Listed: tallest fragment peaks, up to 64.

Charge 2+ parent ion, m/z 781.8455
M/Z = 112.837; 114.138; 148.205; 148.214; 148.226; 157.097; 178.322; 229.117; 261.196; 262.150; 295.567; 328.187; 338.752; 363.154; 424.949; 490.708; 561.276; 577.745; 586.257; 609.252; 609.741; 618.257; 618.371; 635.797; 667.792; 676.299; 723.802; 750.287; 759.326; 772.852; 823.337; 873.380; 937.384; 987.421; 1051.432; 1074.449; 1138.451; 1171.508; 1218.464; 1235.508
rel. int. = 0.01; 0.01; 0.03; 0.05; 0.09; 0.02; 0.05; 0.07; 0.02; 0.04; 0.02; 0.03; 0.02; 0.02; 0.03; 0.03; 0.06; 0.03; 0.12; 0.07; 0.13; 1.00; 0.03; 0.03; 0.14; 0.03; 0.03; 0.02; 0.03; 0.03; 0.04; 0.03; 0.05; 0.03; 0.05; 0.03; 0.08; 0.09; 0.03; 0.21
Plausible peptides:
* LDVPSNNM[+15.9949]DNANSR: 99%
Modifications: oxidation on M8; Elemental formula: C60H99N21O26S; Error: -1.7 ppm; Explained intensity: 80%; Residues whose order the peaks leave open: L1-D2, N10-N12, S13-R14
Explained peaks: b2 229.117, y2 262.150, b3 328.187, y5 561.276, y11-64^2+ 586.257, y11-18^2+ 609.252, y11-17^2+ 609.741, y11^2+ 618.257, y12-64^2+ 635.797, y12^2+ 667.792, y6 676.299, p-18^2+ 772.852, y7 823.337, y8-64 873.380, y8 937.384, y9-64 987.421, y9 1051.432, y10 1138.451, y11-64 1171.508, y11-17 1218.464, y11 1235.508

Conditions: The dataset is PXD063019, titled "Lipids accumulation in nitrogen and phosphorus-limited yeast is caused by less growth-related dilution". Species in the dataset: Yarrowia lipolytica and Rhodotorula toruloides. Sample conditions: strain: IFO0880; material: cells; method: label-free data-dependent acquisition, Orbitrap Fusion Lumos. Digestion protease: trypsin. The peptide ions were fragmented by HCD.